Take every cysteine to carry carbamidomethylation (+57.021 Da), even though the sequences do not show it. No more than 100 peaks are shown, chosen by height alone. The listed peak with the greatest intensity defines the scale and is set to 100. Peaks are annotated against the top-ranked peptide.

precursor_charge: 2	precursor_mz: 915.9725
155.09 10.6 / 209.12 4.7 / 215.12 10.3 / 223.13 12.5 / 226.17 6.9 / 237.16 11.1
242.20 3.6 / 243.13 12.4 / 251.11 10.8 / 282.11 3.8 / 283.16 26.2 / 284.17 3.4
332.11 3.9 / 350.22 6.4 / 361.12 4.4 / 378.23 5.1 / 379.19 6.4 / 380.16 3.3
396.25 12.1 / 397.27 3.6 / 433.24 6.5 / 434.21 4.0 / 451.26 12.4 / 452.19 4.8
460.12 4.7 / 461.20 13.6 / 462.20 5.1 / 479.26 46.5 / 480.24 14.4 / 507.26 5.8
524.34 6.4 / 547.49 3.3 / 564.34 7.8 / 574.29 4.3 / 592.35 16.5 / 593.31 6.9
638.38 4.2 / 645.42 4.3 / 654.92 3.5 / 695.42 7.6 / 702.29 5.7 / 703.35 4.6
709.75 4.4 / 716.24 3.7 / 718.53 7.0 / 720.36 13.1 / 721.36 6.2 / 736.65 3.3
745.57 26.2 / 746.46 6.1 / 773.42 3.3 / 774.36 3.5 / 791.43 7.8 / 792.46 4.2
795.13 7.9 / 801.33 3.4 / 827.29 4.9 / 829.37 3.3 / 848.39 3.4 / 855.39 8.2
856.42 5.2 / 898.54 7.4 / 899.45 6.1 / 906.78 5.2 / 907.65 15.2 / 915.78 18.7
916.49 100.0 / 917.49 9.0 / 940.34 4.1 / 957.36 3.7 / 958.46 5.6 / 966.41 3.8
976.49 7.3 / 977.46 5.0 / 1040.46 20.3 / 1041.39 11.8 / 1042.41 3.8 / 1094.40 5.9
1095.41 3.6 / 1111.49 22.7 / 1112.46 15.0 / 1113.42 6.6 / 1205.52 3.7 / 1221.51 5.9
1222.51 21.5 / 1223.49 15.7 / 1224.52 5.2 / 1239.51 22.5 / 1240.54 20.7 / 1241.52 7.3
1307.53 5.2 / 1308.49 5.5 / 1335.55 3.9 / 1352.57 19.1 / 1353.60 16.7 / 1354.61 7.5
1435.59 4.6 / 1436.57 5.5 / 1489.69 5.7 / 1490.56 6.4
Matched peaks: 155.09: y1 | 226.17: y2 | 283.16: y3 | 396.25: y4 | 524.34: y5 | 638.38: y6 | 695.42: y7 | 855.39: y8 | 1040.46: y10 | 1111.49: y11 | 1239.51: y12 | 1352.57: y13 | 1489.69: y14 | 745.57: y14²⁺ | 795.13: y15²⁺ | 243.13: b2 | 479.26: b4 | 592.35: b5 | 720.36: b6 | 791.43: b7 | 848.39: b8 | 976.49: b9 | 1307.53: b12 | 1435.59: b13 | 209.12: y2-NH3 | 378.23: y4-H2O | 379.19: y4-NH3 | 507.26: y5-NH3 | 966.41: y9-NH3 | 1222.51: y12-NH3 | 461.20: b4-H2O | 574.29: b5-H2O | 702.29: b6-H2O | 773.42: b7-H2O | 774.36: b7-NH3 | 958.46: b9-H2O | 215.12: a2 | 451.26: a4 | 564.34: a5 | 397.27: y4+i | 462.20: b4-H2O+i | 480.24: b4+i | 593.31: b5+i | 721.36: b6+i | 792.46: b7+i | 856.42: y8+i | 977.46: b9+i | 1041.39: y10+i | 1112.46: y11+i | 1223.49: y12-NH3+i | 1240.54: y12+i | 1353.60: y13+i | 1490.56: y14+i
Sequences that fit: {"EIVHIQAGQCGNQIGAK(+8)": 0.50, "EIVHLQAGQCGNQIGAK(+8)": 0.50}
I/L variants: identical fragment masses.
Measured neutral mass: 1829.930 Da

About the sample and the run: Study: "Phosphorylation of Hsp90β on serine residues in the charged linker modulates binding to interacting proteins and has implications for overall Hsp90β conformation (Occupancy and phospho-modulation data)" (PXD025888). Material from Homo sapiens was analysed. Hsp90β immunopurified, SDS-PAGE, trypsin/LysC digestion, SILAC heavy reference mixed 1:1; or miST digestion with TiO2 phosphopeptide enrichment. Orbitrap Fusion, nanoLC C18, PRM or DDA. Mass spectrometer: Orbitrap Fusion. Fragment m/z values are accurate only to about 0.5.